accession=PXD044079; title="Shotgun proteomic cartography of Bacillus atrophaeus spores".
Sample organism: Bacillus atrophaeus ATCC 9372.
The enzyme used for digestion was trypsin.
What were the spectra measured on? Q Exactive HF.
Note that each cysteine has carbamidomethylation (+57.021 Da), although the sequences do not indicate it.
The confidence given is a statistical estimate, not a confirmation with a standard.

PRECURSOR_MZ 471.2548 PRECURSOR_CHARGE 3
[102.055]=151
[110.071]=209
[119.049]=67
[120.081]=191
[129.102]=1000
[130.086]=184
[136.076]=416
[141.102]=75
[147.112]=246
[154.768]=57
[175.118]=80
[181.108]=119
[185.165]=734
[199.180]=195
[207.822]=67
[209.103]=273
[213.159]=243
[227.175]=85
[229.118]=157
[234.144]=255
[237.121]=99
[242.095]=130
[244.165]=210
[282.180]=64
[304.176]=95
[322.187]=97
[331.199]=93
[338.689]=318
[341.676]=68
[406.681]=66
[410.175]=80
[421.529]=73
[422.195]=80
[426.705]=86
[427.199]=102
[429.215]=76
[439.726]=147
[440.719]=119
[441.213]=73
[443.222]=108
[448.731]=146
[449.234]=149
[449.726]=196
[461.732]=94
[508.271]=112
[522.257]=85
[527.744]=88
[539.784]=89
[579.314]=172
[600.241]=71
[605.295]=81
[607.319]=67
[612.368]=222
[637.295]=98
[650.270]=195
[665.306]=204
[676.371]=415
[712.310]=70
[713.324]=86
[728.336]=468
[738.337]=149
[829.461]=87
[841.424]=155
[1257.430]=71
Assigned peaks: {"147.112": "y1", "508.271": "y4", "579.314": "y5", "676.371": "y6", "338.689": "y6++", "522.257": "b4", "129.102": "y1-H2O", "130.086": "y1-NH3", "331.199": "y3-CH4SO", "612.368": "y6-CH4SO", "237.121": "a2", "102.055": "immonium E", "136.076": "immonium Y"}
Candidate peptides:
  YTKEITPALM(ox)TK: good, 90%
Modified residues: oxidation on M10
Calculated monoisotopic mass: 1410.7429 Da
Error: -0.2 ppm
Matched intensity: 33%
Backbone bonds with an ion: 5 of 11
Protein: Large ribosomal subunit protein uL5 (rplE, A0ABM5M3M0)
Neutral mass: 1410.743 Da
Order not shown by the fragments: Y1-E4, I5-T6, L9-T11